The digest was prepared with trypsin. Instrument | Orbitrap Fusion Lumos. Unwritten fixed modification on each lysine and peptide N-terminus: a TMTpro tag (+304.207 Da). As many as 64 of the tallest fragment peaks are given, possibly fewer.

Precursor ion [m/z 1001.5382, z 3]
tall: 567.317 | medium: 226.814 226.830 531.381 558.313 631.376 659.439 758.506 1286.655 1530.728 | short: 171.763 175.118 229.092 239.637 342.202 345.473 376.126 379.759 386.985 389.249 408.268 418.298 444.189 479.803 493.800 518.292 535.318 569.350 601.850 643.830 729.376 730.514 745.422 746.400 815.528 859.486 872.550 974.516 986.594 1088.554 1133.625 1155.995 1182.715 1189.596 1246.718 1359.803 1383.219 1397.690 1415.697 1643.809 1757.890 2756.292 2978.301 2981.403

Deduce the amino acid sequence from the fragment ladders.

In neutral form, the 3+ precursor at m/z 1001.5382 has a mass of 3001.593 Da.

Start at 19.018 (water plus a proton) and follow the y series from the C-terminus:
y1 175.118: +156.100 = R
y3 389.249: +214.131 = a gap that may be L/I + T (this step gives no order)
y4 518.292: +129.043 = E
y5 631.376: +113.084 = L/I
y6 746.400: +115.024 = D
y7 859.486: +113.086 = L/I
y8 974.516: +115.030 = D
y9 1088.554: +114.038 = N
y10 1189.596: +101.042 = T
y11 1286.655: +97.059 = P
y12 1415.697: +129.042 = E
y13 1530.728: +115.031 = D
y14 1643.809: +113.081 = L/I
From the last y ion up to MH+: 1358.79 = a gap (residues unknown)

b series, read from the N-terminus, starting from a proton (1.007):
b1 418.298: +417.291 = L/I with the terminal +304.21
b2 531.381: +113.083 = L/I
b3 659.439: +128.058 = Q
b4 758.506: +99.067 = V
b5 815.528: +57.022 = G
b6 872.550: +57.022 = G
b7 986.594: +114.044 = N
b8 1133.625: +147.031 = M(+15.99)
b9 1246.718: +113.093 = L/I
b10 1359.803: +113.085 = L/I

These steps get as far as LLQVGGNM[Oxidation]LLLDEPTNDLDLE{214.131}R, leaving the gaps open. Each L may be isoleucine.

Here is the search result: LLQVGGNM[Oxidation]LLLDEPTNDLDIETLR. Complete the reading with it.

Gap 214.131 -> TL (214.132)
Total: 3001.597 Da calculated, 3001.593 Da from the precursor.

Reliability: very strong, 99%
Annotation: 175.118: y1; 229.092: int(GGN); 342.202: int(LLD); 376.126: int(GGNM[Oxidation]); 389.249: y3; 418.298: b1; 518.292: y4; 531.381: b2; 631.376: y5; 643.830: y11^2; 659.439: b3; 729.376: y6-NH3; 730.514: a4; 746.400: y6; 758.506: b4; 815.528: b5; 859.486: y7; 872.550: b6; 974.516: y8; 986.594: b7; 1088.554: y9; 1133.625: b8; 1182.715: b9-CH4SO; 1189.596: y10; 1246.718: b9; 1286.655: y11; 1359.803: b10; 1397.690: y12-H2O; 1415.697: y12; 1530.728: y13; 1643.809: y14